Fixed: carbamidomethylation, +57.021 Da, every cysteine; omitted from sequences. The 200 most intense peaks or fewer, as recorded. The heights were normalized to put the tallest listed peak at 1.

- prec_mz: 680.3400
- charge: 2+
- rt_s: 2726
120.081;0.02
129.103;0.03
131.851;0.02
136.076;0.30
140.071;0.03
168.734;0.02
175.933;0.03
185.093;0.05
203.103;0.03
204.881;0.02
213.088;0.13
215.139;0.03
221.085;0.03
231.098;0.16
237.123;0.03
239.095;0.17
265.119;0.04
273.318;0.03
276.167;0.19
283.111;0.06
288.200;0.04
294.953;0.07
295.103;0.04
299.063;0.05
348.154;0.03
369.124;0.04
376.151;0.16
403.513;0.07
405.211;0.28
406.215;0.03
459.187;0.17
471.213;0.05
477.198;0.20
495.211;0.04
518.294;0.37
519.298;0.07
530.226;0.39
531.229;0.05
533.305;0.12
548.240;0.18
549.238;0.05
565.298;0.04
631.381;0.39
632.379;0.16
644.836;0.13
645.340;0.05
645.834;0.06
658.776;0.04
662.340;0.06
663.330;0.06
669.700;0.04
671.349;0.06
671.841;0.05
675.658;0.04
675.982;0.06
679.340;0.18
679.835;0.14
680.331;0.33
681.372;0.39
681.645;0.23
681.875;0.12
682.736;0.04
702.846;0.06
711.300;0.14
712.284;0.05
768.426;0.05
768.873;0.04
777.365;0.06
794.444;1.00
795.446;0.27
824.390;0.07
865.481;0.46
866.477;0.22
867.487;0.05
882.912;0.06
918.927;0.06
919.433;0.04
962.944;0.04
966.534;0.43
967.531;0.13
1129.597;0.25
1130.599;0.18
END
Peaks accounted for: 276.167 (y2 +TR), 405.211 (y3 +E), 518.294 (y4 +I), 631.381 (y5 +L), 794.444 (y6 +Y), 865.481 (y7 +A), 966.534 (y8 +T), 1129.597 (y9 +Y), 565.298 (y9^2+), 231.098 (b2 +ET), 495.211 (b4 +YT), 213.088 (b2-H2O), 376.151 (b3-H2O), 477.198 (b4-H2O), 548.240 (b5-H2O), 711.300 (b6-H2O), 824.390 (b7-H2O), 203.103 (a2), 237.123 (internal-TY-CO), 265.119 (internal-TY), 136.076 (Imm-Y), 406.215 (y3 iso1), 519.298 (y4 iso1), 632.379 (y5 iso1), 795.446 (y6 iso1), 866.477 (y7 iso1), 867.487 (y7 iso2), 967.531 (y8 iso1), 1130.599 (y9 iso1)
Interpretation: ETYTAYLIETR
How sure: 0.90
Modifications: none | Monoisotopic mass: 1358.6718 Da | Precursor mass error: -4.7 ppm | Backbone bonds with an ion: 8 of 10 | Organism: Homo sapiens | Precursor neutral mass: 1358.665 Da | Residues whose order the peaks leave open: E1-T2, T10-R11

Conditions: Biological source: Homo sapiens. Method used for fragmentation: HCD.